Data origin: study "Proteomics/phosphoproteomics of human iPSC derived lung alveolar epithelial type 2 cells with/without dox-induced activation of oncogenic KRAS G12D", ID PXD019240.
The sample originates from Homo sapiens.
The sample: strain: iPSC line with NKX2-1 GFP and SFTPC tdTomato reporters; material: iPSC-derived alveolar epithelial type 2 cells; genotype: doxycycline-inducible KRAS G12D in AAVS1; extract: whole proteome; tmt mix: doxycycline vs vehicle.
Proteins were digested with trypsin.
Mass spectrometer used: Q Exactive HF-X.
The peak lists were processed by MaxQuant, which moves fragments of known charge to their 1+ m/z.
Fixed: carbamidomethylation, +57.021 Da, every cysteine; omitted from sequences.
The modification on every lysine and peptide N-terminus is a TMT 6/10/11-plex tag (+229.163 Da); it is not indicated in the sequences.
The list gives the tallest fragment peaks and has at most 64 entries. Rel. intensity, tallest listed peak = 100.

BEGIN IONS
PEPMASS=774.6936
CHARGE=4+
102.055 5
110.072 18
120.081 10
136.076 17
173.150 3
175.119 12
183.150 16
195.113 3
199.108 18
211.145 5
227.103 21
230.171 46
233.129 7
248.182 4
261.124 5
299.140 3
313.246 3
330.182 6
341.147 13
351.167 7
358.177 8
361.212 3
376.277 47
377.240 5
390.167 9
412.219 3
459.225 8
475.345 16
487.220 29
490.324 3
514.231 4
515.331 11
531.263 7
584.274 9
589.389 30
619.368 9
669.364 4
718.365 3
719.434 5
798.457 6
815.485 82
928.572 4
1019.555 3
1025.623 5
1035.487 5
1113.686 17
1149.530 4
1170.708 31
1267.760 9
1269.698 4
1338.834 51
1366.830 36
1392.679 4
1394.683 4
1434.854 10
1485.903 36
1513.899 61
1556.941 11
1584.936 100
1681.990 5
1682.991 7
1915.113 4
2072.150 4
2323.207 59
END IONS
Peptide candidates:
1. FLEHKGPVFAPPYEPLPENVK, 99%
Modified residues: only the fixed ones
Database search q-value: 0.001
Protein: DNA topoisomerase 1 (TOP1, P11387)
Neutral mass: 3094.745 Da
Order taken from the database: H4-K5, P12-E14, P17-E18
Fragment matches: 102.055 = immonium E, 110.072 = immonium H, 120.081 = immonium F, 136.076 = immonium Y, 183.150 = internal PL-CO, 195.113 = internal PP, 199.108 = internal EP-CO, 211.145 = internal PL, 227.103 = internal EP, 230.171 = tag ion, 233.129 = internal PY-CO, 261.124 = internal PY, 341.147 = internal PEN, 358.177 = internal PPY, 376.277 = y1, 377.240 = b1, 390.167 = internal PYE, 475.345 = y2, 487.220 = internal PPYE, 490.324 = b2, 584.274 = internal PPYEP, 589.389 = y3, 619.368 = b3, 798.457 = y5-NH3, 815.485 = y5, 928.572 = y6, 1025.623 = y7, 1113.686 = b5, 1170.708 = b6, 1267.760 = b7, 1338.834 = a8, 1366.830 = b8, 1485.903 = a9, 1513.899 = b9, 1556.941 = a10, 1584.936 = b10, 1681.990 = b11, 1682.991 = b11+i